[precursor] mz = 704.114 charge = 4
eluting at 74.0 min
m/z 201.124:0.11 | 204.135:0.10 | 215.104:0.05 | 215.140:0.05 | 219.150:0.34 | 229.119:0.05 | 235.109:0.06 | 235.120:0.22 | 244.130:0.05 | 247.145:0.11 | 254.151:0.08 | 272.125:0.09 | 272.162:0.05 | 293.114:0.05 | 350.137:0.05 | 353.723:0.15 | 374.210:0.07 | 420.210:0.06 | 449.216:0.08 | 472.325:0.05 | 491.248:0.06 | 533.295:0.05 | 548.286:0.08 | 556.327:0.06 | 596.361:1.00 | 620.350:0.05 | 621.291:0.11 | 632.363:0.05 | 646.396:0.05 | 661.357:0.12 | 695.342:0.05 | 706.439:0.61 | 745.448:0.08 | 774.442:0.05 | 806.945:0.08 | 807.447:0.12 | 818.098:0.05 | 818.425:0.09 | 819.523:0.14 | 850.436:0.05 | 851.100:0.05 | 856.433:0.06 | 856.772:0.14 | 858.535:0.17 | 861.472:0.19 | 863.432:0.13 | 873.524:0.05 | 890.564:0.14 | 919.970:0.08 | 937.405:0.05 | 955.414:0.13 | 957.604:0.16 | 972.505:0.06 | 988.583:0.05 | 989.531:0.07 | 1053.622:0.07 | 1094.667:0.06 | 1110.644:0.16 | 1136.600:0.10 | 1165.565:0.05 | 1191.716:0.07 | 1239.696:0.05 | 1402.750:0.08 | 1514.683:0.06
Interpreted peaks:
  472.33 y4
  706.44 y6 +PH
  353.72 y6^2
  819.52 y7 +L
  890.56 y8 +A
  1053.62 y9 +Y
  1110.64 y10 +G
  1239.70 y11 +E
  620.35 y11^2
  1402.75 y12 +Y
  806.95 y14^2 +PI
  818.10 y23^3
  856.43 y24^3 +D
  247.15 b2 +VF
  873.52 y8-NH3
  219.15 a2
  244.13 int(GVS)
  272.13 int(DGV)
  350.14 int(FDS)
  374.21 int(PIY)
  807.45 y14^2 iso1
  818.43 y23^3 iso1
  856.77 y24^3 iso1
Peptide matches:
- VFDSGDGVSHTVPIYEGYALPHAILR | strong, 90%
Mods: none
Molecular formula: C129H193N33O38
Share of listed intensity explained: 40%
Bonds covered: 11 of 25
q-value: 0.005
Measured neutral mass: 2812.427 Da
Specificity: one end was not made by the enzyme
Order taken from the database: V1-F2, S4-V12, P13-I14, P21-H22, A23-R26

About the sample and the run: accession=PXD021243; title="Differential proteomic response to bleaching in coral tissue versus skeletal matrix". Sample details: organism: Montipora capitata; material: skeletal matrix; treatment: non-bleached. The peptides come from proteins digested with trypsin. Instrument used: Q Exactive. Fragmentation used: HCD.